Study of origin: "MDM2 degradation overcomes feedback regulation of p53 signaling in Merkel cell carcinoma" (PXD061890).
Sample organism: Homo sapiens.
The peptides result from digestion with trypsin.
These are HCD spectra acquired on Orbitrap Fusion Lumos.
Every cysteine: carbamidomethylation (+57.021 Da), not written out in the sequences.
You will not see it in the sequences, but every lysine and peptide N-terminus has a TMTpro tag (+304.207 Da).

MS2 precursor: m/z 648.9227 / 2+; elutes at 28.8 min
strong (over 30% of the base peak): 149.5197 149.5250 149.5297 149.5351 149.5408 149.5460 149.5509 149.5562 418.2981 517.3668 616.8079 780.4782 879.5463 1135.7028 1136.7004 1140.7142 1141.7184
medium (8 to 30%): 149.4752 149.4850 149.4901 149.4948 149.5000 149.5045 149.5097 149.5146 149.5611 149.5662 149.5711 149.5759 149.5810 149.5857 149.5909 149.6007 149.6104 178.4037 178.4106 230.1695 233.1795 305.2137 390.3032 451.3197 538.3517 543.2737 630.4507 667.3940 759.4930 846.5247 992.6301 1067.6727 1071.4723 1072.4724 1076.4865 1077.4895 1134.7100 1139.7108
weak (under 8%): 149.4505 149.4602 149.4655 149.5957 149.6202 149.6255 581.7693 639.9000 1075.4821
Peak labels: 305.2137: whole tag | 390.3032: a(1) | 418.2981: b(1) | 517.3668: b(2) | 538.3517: y(4) | 630.4507: b(3) | 667.3940: y(5) | 759.4930: b(4) | 780.4782: y(6) | 879.5463: y(7)
Top hit: LVLEIIHR - good, 90%
Mods: only the fixed ones
Calculated mass: 1295.8250 Da
Mass error: +4.5 ppm
Intensity explained: 21%
From protein: Transformation/transcription domain-associated protein (TRRAP, Q9Y4A5)
Position in protein: 92-99
Order not fixed by the main ion series: I5-R8